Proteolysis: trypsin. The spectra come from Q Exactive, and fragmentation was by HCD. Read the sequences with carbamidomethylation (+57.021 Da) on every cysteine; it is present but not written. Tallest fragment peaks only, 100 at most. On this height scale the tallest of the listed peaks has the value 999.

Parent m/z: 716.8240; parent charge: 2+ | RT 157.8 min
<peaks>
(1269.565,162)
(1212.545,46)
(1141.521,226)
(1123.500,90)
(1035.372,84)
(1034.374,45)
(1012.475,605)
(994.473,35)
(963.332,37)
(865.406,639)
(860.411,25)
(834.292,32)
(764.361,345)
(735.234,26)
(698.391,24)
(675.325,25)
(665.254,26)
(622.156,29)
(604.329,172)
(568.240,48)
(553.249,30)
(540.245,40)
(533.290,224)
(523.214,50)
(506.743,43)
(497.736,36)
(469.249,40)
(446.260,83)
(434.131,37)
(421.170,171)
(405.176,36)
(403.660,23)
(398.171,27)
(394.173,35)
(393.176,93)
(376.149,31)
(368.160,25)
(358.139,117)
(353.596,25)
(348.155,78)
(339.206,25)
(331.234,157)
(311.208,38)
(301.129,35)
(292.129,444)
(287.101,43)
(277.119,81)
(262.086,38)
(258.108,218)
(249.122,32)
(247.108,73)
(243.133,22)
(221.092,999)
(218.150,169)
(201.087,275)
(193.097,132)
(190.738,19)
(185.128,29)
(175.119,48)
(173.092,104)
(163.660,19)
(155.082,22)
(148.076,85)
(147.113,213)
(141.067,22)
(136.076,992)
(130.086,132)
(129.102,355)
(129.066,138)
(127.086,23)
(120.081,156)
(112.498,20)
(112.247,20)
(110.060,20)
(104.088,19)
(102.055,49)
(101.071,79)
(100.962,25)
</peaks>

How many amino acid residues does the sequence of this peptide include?
13 residues.

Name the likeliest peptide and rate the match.
YGAEFTCASDLAK (confidence 99%)

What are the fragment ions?
101.071 internal-GA-CO, 102.055 Imm-E, 120.081 Imm-F, 129.066 internal-GA, 129.102 y1-H2O, 130.086 y1-NH3, 136.076 Imm-Y, 147.113 y1, 173.092 internal-AE-CO, 185.128 internal-LA, 193.097 a2, 201.087 internal-AE, 218.150 y2, 221.092 b2, 249.122 internal-FT, 258.108 internal-GAE, 262.086 internal-TC, 277.119 internal-EF, 292.129 b3, 331.234 y3, 348.155 internal-AEF, 393.176 a4, 405.176 internal-GAEF, 421.170 b4, 434.131 internal-CASD, 446.260 y4, 497.736 y9-H2O++, 506.743 y9++, 533.290 y5, 540.245 a5, 568.240 b5, 604.329 y6, 764.361 y7, 865.406 y8, 994.473 y9-H2O, 1012.475 y9, 1123.500 y10-H2O, 1141.521 y10, 1212.545 y11, 1269.565 y12